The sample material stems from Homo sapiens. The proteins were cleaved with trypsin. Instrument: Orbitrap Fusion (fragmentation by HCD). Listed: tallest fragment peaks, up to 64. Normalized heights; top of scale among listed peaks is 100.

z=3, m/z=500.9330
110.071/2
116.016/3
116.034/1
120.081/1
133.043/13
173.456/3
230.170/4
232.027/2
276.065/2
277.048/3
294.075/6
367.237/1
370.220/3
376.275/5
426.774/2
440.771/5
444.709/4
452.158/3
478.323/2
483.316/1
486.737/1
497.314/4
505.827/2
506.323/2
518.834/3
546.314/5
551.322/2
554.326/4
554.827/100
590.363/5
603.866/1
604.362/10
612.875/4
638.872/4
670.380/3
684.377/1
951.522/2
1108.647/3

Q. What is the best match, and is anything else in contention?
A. [+229.1629]-LRPHFLDVC[+57.0215]D
Confidence: 99%

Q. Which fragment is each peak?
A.
H immonium: 110.071
y(1)-H2O: 116.034
F immonium: 120.081
C(cam) immonium: 133.043
tag ion: 230.170
y(2)-H2O: 276.065
y(2): 294.075
b(4)^2: 367.237
b(5)^2: 440.771
b(6)^2: 497.314
b(7)-NH3^2: 546.314
b(7)^2: 554.827
b(8)^2: 604.362
b(9)^2: 684.377
b(7): 1108.647

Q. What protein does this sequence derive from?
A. Phospholipid phosphatase 1 (PLPP1, O14494), residues 126 to 135.

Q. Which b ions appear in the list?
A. b4, b5, b6, b7, b8 and b9.

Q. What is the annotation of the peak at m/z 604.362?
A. The m/z 604.362 peak is b(8)^2, meaning the first 8 residues (LRPHFLDV), charge 2+.

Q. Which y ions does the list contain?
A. y2.